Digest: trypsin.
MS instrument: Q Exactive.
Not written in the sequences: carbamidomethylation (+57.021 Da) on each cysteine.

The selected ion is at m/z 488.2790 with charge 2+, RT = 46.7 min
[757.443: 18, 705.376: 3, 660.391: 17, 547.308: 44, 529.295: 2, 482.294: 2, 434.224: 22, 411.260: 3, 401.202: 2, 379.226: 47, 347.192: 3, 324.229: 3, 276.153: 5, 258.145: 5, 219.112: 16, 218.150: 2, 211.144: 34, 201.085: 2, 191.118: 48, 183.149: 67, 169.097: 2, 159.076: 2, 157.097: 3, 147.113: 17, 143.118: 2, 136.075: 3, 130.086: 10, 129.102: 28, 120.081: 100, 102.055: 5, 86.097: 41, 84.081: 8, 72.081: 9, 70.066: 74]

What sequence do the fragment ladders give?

From precursor m/z 488.2790 and charge 2+, the neutral mass comes to 974.543 Da.

y ladder, read from the C-terminal end, beginning with water plus a proton (19.018):
y1 147.113: +128.095 = K
y2 276.153: +129.040 = E
y3 347.192: +71.039 = A
y4 434.224: +87.032 = S
y5 547.308: +113.084 = L/I
y6 660.391: +113.083 = L/I
y7 757.443: +97.052 = P
Step from the last y ion to MH+: 218.11 = possibly A + F (order not shown)

Putting the steps together: <218.11>PLLSAEK. This is not a full sequence. Each L may be isoleucine.

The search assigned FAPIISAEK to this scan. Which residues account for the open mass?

The gap of 218.11 is FA, calculated 218.106.
Whole peptide: calculated 974.544 Da, measured 974.543.

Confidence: 0.99
Assigned peaks: 70.07 immonium P | 84.08 immonium K-NH3 | 86.10 immonium L/I | 102.06 immonium E | 120.08 immonium F | 129.10 y(1)-H2O | 130.09 y(1)-NH3 | 147.11 y(1) | 159.08 SA internal | 169.10 AP internal | 183.15 PI-CO internal | 191.12 a(2) | 201.09 AE internal | 211.14 PI internal | 219.11 b(2) | 258.15 y(2)-H2O | 276.15 y(2) | 324.23 PII internal | 347.19 y(3) | 379.23 y(7)++ | 401.20 ISAE internal | 411.26 PIIS internal | 434.22 y(4) | 482.29 PIISA internal | 529.30 y(5)-H2O | 547.31 y(5) | 660.39 y(6) | 757.44 y(7)